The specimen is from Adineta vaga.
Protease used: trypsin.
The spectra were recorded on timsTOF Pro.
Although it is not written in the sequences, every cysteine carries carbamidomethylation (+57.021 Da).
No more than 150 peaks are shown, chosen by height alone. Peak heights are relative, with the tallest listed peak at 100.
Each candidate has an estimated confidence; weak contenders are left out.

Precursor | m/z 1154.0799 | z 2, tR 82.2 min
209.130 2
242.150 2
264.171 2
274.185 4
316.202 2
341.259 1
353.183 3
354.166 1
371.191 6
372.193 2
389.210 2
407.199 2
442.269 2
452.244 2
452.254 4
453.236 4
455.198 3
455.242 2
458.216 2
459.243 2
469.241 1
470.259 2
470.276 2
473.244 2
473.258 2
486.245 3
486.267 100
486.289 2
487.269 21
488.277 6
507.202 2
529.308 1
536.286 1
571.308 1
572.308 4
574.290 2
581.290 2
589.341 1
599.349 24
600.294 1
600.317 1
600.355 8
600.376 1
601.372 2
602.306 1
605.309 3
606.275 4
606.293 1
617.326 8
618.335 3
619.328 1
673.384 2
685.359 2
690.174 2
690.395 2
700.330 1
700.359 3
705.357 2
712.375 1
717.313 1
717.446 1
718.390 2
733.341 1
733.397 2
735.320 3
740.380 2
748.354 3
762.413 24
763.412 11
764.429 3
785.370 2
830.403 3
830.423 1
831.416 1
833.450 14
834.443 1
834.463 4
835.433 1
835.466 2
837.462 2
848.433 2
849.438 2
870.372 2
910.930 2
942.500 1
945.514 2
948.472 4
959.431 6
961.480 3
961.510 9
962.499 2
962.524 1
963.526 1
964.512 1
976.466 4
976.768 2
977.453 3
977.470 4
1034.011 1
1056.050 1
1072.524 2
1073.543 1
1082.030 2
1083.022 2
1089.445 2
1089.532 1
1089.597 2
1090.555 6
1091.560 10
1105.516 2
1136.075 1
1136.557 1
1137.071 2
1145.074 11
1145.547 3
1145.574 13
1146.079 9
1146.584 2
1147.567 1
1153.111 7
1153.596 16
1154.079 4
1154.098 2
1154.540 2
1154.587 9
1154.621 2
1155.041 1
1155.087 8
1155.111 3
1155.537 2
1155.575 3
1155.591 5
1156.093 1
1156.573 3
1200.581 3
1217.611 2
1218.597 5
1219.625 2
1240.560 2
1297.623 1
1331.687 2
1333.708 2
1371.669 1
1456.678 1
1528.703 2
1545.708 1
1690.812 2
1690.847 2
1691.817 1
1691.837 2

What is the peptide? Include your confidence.
QIEVFTEELQEQAYIPDVR
Probability correct: 99%

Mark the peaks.
- y2, 274.185
- y3, 389.210
- y4, 486.267
- y5, 599.349
- y6, 762.413
- y7, 833.450
- y8, 961.510
- y9, 1090.555
- y10, 1218.597
- y11, 1331.687
- y14, 1690.812
- b2, 242.150
- b3, 371.191
- b4, 470.259
- b5, 617.326
- b6, 718.390
- b8, 976.466
- b9, 1089.532
- b10, 1217.611
- y4-NH3, 469.241
- y9-NH3, 1073.543
- y15-NH3++, 910.930
- b3-H2O, 353.183
- b3-NH3, 354.166
- b4-H2O, 452.254
- b4-NH3, 453.236
- b5-NH3, 600.294
- b6-H2O, 700.359
- b7-NH3, 830.403
- b8-NH3, 959.431
- b9-NH3, 1072.524
- b10-NH3, 1200.581
- b12-H2O, 1456.678
- b13-NH3, 1528.703
- precursor-H2O++, 1145.074
- precursor-NH3++, 1145.547
- precursor++, 1154.079
- b3 isotope, 372.193
- y4 isotope, 487.269
- y4 2nd isotope, 488.277
- y5 isotope, 600.355
- b5 isotope, 618.335
- y6 isotope, 763.412
- b8 isotope, 977.470
- precursor-H2O++ isotope, 1145.574
- precursor-H2O++ 2nd isotope, 1146.079
- precursor-H2O++ 3rd isotope, 1146.584
- precursor++ isotope, 1154.587
- precursor++ 2nd isotope, 1155.087
- y14 isotope, 1691.817

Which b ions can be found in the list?
b2, b3, b4, b5, b6, b8, b9 and b10.

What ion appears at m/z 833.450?
At m/z 833.450: y7, corresponding to the last 7 residues (AYIPDVR), charge 1+.

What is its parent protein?
Eukaryotic translation initiation factor 3 subunit L (EDS130_LOCUS2582, A0A813PKG2, Adineta ricciae), residues 417 to 435; the same sequence is also encoded elsewhere (other genes: 5).